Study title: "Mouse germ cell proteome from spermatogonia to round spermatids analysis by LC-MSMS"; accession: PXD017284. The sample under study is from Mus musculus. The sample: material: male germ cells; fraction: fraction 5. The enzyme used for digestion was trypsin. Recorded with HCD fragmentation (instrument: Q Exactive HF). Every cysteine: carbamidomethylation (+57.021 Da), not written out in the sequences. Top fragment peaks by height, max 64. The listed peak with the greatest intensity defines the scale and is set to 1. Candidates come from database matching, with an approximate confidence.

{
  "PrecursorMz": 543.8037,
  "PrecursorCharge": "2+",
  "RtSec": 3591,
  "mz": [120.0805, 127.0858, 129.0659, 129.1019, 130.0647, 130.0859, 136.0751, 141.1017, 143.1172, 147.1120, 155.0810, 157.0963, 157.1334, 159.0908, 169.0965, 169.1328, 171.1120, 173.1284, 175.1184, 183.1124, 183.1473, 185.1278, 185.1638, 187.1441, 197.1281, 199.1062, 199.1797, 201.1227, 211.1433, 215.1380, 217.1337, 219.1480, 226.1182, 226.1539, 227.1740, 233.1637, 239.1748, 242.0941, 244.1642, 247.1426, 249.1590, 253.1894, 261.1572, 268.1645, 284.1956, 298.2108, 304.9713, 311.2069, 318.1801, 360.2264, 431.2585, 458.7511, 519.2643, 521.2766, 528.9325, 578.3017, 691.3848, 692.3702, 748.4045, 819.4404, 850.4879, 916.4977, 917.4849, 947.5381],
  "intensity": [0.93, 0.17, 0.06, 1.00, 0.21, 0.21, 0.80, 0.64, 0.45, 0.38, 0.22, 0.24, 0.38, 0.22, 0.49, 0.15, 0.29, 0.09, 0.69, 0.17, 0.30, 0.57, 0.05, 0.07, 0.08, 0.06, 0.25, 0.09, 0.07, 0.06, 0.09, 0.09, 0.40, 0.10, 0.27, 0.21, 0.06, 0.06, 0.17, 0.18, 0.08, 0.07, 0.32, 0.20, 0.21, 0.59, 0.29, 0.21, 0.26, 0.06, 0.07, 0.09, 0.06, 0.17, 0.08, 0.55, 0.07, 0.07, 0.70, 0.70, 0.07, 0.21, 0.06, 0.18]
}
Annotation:
| m/z | ion |
|---|---|
| 120.0805 | imm. F |
| 143.1172 | a2 |
| 171.1120 | b2 |
| 175.1184 | y1 |
| 226.1182 | internal PAG |
| 268.1645 | b3 |
| 458.7511 | y9^2 |
| 521.2766 | y4 |
| 578.3017 | y5 |
| 691.3848 | y6 |
| 748.4045 | y7 |
| 819.4404 | y8 |
| 916.4977 | y9 |
Top hit: GLPAGLGAFQR
Conf.: 99%
Explained intensity: 33%
Bonds covered: 7 of 10
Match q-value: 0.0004
Protein's organism: Mus musculus
Precursor neutral mass: 1085.593 Da